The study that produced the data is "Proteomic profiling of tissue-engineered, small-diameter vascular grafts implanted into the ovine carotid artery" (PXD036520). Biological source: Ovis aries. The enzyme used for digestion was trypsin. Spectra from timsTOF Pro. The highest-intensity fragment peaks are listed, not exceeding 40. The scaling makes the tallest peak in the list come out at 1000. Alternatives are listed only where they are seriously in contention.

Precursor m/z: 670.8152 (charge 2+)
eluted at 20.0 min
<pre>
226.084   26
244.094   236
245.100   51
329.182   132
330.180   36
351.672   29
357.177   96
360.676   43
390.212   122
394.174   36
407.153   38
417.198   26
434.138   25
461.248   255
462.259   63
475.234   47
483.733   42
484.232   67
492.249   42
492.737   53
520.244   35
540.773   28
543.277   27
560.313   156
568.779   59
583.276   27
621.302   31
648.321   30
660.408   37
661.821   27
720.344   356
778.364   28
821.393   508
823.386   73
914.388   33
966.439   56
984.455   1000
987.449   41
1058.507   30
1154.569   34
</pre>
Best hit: DAGIYTC[+57.0215]VATNR
Probability: 0.99
Modifications: carbamidomethylation on C7
Molecular formula: C55H89N17O20S
Calculated monoisotopic mass: 1339.6190 Da
Error: -2.4 ppm
Bond coverage: 8 of 11
Observed mass: 1339.616 Da
Interpreted peaks: y(8) (984.455), y(7) (821.393), y(6) (720.344), y(4) (461.248), b(3) (244.094), y(5) (560.313), a(4) (329.182), y(3) (390.212), b(4) (357.177), y(10)-18^2 (568.779), y(8)-18 (966.439), y(8)^2 (492.737), y(6)^2 (360.676), y(8)-18^2 (483.733), a(5) (492.249), b(5) (520.244), y(10) (1154.569), y(6)-18^2 (351.672), prec-18^2 (661.821), b(3)-18 (226.084)